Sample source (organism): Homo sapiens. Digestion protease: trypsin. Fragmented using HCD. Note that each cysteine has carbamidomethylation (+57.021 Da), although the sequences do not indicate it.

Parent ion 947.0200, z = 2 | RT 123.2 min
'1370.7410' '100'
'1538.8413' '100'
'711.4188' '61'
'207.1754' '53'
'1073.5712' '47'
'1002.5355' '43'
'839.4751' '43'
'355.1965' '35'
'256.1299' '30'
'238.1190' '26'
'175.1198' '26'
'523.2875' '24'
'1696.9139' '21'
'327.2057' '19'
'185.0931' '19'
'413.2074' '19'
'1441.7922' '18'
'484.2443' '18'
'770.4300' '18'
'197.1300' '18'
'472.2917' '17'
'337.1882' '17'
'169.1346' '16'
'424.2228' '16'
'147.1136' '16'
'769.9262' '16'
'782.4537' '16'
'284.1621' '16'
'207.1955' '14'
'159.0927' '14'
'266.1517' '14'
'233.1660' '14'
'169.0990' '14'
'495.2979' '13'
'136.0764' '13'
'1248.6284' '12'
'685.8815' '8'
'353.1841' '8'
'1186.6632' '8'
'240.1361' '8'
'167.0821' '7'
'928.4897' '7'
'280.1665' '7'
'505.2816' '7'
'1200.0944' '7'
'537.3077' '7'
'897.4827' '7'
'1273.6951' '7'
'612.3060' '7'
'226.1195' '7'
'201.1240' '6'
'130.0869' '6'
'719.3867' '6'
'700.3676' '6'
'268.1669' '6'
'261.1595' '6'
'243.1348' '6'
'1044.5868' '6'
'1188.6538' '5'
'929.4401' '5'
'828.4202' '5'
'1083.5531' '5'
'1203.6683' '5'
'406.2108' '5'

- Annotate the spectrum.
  {"175.1198": "y(1)", "472.2917": "y(4)", "711.4188": "y(7)", "782.4537": "y(8)", "839.4751": "y(9)", "1002.5355": "y(10)", "1073.5712": "y(11)", "1186.6632": "y(12)", "1273.6951": "y(13)", "1370.7410": "y(14)", "685.8815": "y(14)++", "1441.7922": "y(15)", "1538.8413": "y(16)", "769.9262": "y(16)++", "1696.9139": "y(18)", "897.4827": "y(19)++", "197.1300": "b(2)", "284.1621": "b(3)", "355.1965": "b(4)", "523.2875": "b(6)", "266.1517": "b(3)-H2O", "337.1882": "b(4)-H2O", "505.2816": "b(6)-H2O", "169.1346": "a(2)", "327.2057": "a(4)", "495.2979": "a(6)", "167.0821": "internal PS-H2O", "169.0990": "internal AP", "185.0931": "internal PS", "201.1240": "internal SL", "226.1195": "internal GAP", "238.1190": "internal PSA-H2O", "240.1361": "internal APA", "256.1299": "internal PSA", "353.1841": "internal PSAP", "424.2228": "internal PSAPA", "537.3077": "internal PAPSLA", "136.0764": "imm. Y", "770.4300": "y(16)++ isotope"}

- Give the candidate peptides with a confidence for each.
  VPSAPAPSLAYGAPAAPLSR
Certainty: very strong, 99%